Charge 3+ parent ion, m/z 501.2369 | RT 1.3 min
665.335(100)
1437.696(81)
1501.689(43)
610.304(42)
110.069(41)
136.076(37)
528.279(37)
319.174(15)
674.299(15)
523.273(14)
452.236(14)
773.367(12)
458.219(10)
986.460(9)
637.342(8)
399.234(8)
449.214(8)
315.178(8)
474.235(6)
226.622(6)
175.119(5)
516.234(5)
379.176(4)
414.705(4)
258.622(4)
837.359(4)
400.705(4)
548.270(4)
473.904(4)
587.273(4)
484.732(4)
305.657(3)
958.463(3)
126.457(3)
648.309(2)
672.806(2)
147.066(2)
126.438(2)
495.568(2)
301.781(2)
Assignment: RLEEHYSAHGM(+15.99)R
Certainty: 99%
Theoretical neutral mass: 1500.6892 Da; Mass error: -0.2 ppm; Explained intensity: 78%; Backbone bonds with an ion: 8 of 11; Organism: Sordaria macrospora; Neutral mass: 1500.689 Da; Residues whose order the peaks leave open: R1-E3, G10-M11
What each peak is: 175.119 is y1; 379.176 is y3; 516.234 is y4; 258.622 is y4 2+; 587.273 is y5; 674.299 is y6; 837.359 is y7; 399.234 is b3; 528.279 is b4; 665.335 is b5; 414.705 is b6 2+; 458.219 is b7 2+; 986.460 is b8; 315.178 is y3-CH4SO; 452.236 is y4-CH4SO; 226.622 is y4-CH4SO 2+; 523.273 is y5-CH4SO; 610.304 is y6-CH4SO; 773.367 is y7-CH4SO; 648.309 is b5-NH3; 449.214 is b7-H2O 2+; 484.732 is b8-H2O 2+; 637.342 is a5; 495.568 is prec-NH3 3+; 1501.689 is prec; 110.069 is immonium H; 136.076 is immonium Y

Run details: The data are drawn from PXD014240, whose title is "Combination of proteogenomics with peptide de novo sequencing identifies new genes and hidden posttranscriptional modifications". The sample was taken from Sordaria macrospora. The sample: strain: R19027 (wild type); genotype: wild type; genome: PRJNA391581; material: mycelium; time: 7 days; medium: BMM liquid medium; method: trypsin digestion, pH 8. enzyme=trypsin.